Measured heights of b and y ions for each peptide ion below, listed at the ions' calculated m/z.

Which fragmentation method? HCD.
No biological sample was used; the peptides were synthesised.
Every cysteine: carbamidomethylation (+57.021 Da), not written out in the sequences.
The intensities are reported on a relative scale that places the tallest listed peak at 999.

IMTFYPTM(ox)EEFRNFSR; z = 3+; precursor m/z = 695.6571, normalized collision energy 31
(175.12; 78) <y1>
(245.13; 293) <b2>
(346.18; 135) <b3>
(413.72; 19) <y6^2>
(493.25; 14) <b4>
(523.26; 19) <y4>
(666.80; 60) <y10^2>
(715.33; 999) <y11^2>
(796.86; 585) <y12^2>
(870.40; 346) <y13^2>
(912.41; 69) <b14^2>
(920.92; 921) <y14^2>
(955.47; 20) <y7>
(986.44; 78) <y15^2>

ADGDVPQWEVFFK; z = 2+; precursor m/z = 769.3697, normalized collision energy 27
(147.11; 30) <y1>
(187.07; 82) <b2>
(244.09; 39) <b3>
(294.18; 47) <y2>
(359.12; 413) <b4>
(441.25; 74) <y3>
(458.19; 264) <b5>
(492.25; 3) <y7^2>
(540.32; 52) <y4>
(540.78; 395) <y8^2>
(555.24; 6) <b6>
(590.31; 39) <y9^2>
(669.36; 45) <y5>
(676.34; 2) <y11^2>
(683.30; 7) <b7>
(855.44; 73) <y6>
(869.38; 6) <b8>
(983.50; 33) <y7>
(998.42; 8) <b9>
(1080.55; 999) <y8>
(1097.49; 7) <b10>
(1179.62; 41) <y9>
(1244.56; 5) <b11>
(1294.65; 10) <y10>
(1351.67; 20) <y11>
(1391.63; 2) <b12>
(1466.70; 1) <y12>

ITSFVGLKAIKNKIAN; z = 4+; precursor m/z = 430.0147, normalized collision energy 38
(133.06; 999) <y1>
(204.10; 532) <y2>
(215.14; 402) <b2>
(317.18; 82) <y3>
(333.88; 48) <y9^3>
(344.21; 43) <y6^2>
(400.75; 47) <y7^2>
(436.27; 56) <y8^2>
(445.28; 261) <y4>
(500.32; 330) <y9^2>
(556.86; 103) <y10^2>
(559.32; 389) <y5>
(585.37; 761) <y11^2>
(634.91; 374) <y12^2>
(687.41; 447) <y6>
(708.44; 167) <y13^2>
(751.96; 54) <y14^2>
(800.50; 236) <y7>
(871.54; 394) <y8>
(999.63; 168) <y9>

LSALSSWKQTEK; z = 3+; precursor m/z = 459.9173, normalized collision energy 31
(147.11; 237) <y1>
(201.12; 315) <b2>
(272.16; 247) <b3>
(276.16; 66) <y2>
(317.18; 10) <y5^2>
(377.20; 145) <y3>
(410.22; 72) <y6^2>
(453.74; 174) <y7^2>
(497.25; 615) <y8^2>
(505.26; 264) <y4>
(553.80; 534) <y9^2>
(589.31; 526) <y10^2>
(632.83; 999) <y11^2>
(819.44; 289) <y6>
(906.47; 447) <y7>
(993.50; 913) <y8>
(1106.58; 155) <y9>

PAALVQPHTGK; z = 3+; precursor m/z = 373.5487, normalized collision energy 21
(147.11; 89) <y1>
(169.10; 275) <b2>
(204.13; 46) <y2>
(240.13; 139) <b3>
(270.15; 298) <y5^2>
(305.18; 155) <y3>
(353.22; 433) <b4>
(383.71; 118) <y7^2>
(440.26; 184) <y8^2>
(442.24; 118) <y4>
(452.29; 388) <b5>
(475.77; 419) <y9^2>
(511.29; 256) <y10^2>
(539.29; 999) <y5>
(580.35; 42) <b6>
(667.35; 151) <y6>
(766.42; 186) <y7>
(879.50; 44) <y8>

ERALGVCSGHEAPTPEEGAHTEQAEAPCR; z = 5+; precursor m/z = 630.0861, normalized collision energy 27
(175.12; 90) <y1>
(216.60; 241) <y3^2>
(252.12; 50) <y4^2>
(335.15; 55) <y2>
(432.20; 929) <y3>
(489.23; 25) <b14^3>
(503.24; 555) <y4>
(527.29; 40) <b5>
(534.26; 66) <b10^2>
(561.25; 520) <y15^3>
(598.78; 339) <b11^2>
(599.77; 119) <y10^2>
(632.28; 339) <y5>
(634.30; 999) <b12^2>
(635.29; 284) <y11^2>
(663.80; 268) <y12^2>
(682.82; 75) <b13^2>
(703.32; 131) <y6>
(728.32; 248) <y13^2>
(729.67; 41) <b21^3>
(733.35; 608) <b14^2>
(772.68; 232) <b22^3>
(792.84; 111) <y14^2>
(815.37; 290) <b23^3>
(831.38; 75) <y7>
(839.05; 289) <b24^3>
(841.37; 388) <y15^2>
(846.39; 76) <b16^2>
(873.42; 49) <b8>
(882.06; 139) <b25^3>
(1061.47; 52) <y9>
(1267.58; 26) <b12>

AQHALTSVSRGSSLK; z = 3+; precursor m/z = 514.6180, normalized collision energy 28
(147.11; 194) <y1>
(200.10; 233) <b2>
(260.20; 25) <y2>
(337.16; 201) <b3>
(408.20; 89) <b4>
(417.25; 12) <y8^2>
(460.76; 22) <y9^2>
(491.28; 57) <y5>
(511.29; 137) <y10^2>
(521.28; 37) <b5>
(526.29; 11) <b10^2>
(567.83; 282) <y11^2>
(598.31; 21) <b12^2>
(603.35; 619) <y12^2>
(622.33; 17) <b6>
(641.83; 90) <b13^2>
(671.88; 999) <y13^2>
(698.37; 71) <b14^2>
(734.42; 23) <y7>
(920.52; 24) <y9>
(1021.56; 22) <y10>
(1134.65; 34) <y11>
(1205.68; 12) <y12>

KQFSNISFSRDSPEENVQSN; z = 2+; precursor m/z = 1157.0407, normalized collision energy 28
(133.06; 65) <y1>
(220.09; 50) <y2>
(257.16; 114) <b2>
(348.15; 230) <y3>
(404.23; 137) <b3>
(447.22; 53) <y4>
(491.26; 71) <b4>
(561.26; 71) <y5>
(605.30; 72) <b5>
(718.39; 261) <b6>
(805.42; 89) <b7>
(812.39; 57) <b14^2>
(876.91; 149) <b15^2>
(916.40; 201) <y8>
(933.93; 550) <b16^2>
(952.49; 89) <b8>
(983.47; 817) <b17^2>
(1003.43; 130) <y9>
(1047.50; 999) <b18^2>
(1091.01; 514) <b19^2>
(1092.99; 44) <y19^2>
(1195.62; 49) <b10>
(1274.56; 25) <y11>
(1310.65; 161) <b11>
(1361.59; 56) <y12>
(1397.68; 76) <b12>

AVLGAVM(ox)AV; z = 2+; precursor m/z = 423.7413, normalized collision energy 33
(118.09; 562) <y1>
(171.11; 999) <b2>
(189.12; 332) <y2>
(336.16; 479) <y3>
(341.22; 335) <b4>
(412.26; 239) <b5>
(511.32; 160) <b6>

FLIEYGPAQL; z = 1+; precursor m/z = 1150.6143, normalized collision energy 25
(260.16; 127) <y2>
(261.16; 67) <b2>
(331.20; 26) <y3>
(374.24; 46) <b3>
(428.25; 787) <y4>
(485.27; 999) <y5>
(503.29; 121) <b4>
(648.34; 666) <y6>
(666.35; 139) <b5>
(723.37; 187) <b6>
(777.38; 234) <y7>
(820.42; 24) <b7>
(890.46; 101) <y8>
(891.46; 183) <b8>
(1003.55; 6) <y9>
(1019.52; 288) <b9>

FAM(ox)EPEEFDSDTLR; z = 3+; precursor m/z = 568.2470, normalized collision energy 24
(175.12; 116) <y1>
(219.11; 54) <b2>
(288.20; 17) <y2>
(296.16; 15) <y5^2>
(353.67; 36) <y6^2>
(366.15; 116) <b3>
(389.25; 60) <y3>
(427.21; 129) <y7^2>
(491.73; 26) <y8^2>
(495.19; 475) <b4>
(504.28; 212) <y4>
(556.25; 106) <y9^2>
(591.31; 627) <y5>
(592.24; 51) <b5>
(604.78; 121) <y10^2>
(669.30; 15) <y11^2>
(706.34; 660) <y6>
(721.29; 375) <b6>
(742.81; 38) <y12^2>
(850.33; 999) <b7>
(853.41; 245) <y7>
(982.45; 62) <y8>
(997.40; 84) <b8>
(1112.42; 59) <b9>

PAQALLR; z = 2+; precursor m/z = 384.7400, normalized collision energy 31
(169.10; 302) <b2>
(175.12; 225) <y1>
(288.20; 62) <y2>
(297.16; 134) <b3>
(368.19; 93) <b4>
(401.29; 110) <y3>
(472.32; 479) <y4>
(481.28; 47) <b5>
(600.38; 871) <y5>
(671.42; 999) <y6>